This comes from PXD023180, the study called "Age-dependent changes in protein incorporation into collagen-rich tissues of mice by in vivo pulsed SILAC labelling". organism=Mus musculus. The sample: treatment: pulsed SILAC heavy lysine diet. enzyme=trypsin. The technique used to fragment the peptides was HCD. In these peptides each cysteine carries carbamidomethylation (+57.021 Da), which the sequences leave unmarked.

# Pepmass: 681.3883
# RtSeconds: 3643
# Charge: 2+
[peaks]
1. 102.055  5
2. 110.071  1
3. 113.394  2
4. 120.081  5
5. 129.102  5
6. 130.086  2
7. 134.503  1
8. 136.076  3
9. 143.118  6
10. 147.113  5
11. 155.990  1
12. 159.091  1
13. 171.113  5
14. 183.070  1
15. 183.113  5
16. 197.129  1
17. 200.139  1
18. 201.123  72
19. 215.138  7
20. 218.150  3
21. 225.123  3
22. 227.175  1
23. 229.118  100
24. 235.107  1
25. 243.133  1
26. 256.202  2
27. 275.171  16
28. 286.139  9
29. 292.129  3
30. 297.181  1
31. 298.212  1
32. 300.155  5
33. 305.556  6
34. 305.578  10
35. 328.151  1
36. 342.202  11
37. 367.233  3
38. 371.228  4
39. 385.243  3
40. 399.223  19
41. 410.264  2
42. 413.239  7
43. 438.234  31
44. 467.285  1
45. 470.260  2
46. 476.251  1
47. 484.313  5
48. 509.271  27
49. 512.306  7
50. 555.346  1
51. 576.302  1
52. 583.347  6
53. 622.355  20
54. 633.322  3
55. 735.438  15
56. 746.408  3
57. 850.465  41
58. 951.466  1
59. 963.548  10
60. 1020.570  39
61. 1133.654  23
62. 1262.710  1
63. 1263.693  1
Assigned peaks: {"immonium E": 102.055, "y1-H2O": 129.102, "y1-NH3": 130.086, "immonium Y": 136.076, "int. LG-CO": 143.118, "y1": 147.113, "int. LG": 171.113, "y2-H2O": 200.139, "a2": 201.123, "int. EL-CO": 215.138, "y2": 218.150, "int. EL-H2O": 225.123, "int. LL": 227.175, "b2": 229.118, "int. AY": 235.107, "int. EL": 243.133, "y3": 275.171, "int. GID": 286.139, "int. AYG": 292.129, "int. LLA": 298.212, "int. ELG": 300.155, "b3": 342.202, "a4": 371.228, "b4": 399.223, "int. ELGI": 413.239, "y4": 438.234, "a5": 484.313, "y5": 509.271, "b5": 512.306, "y6": 622.355, "y7": 735.438, "y8": 850.465, "y9": 963.548, "y10": 1020.570, "y11": 1133.654}
Candidate: VELGIDLLAYGAK - high
Chemical formula: C63H104N14O19 | Monoisotopic mass: 1360.7602 Da | Precursor mass error: +1.3 ppm | Cleavages seen: 11 of 12 | Protein: Myozenin-1 (Myoz1, Q9JK37) | Protein positions: 197-209 | Protein's organism: Mus musculus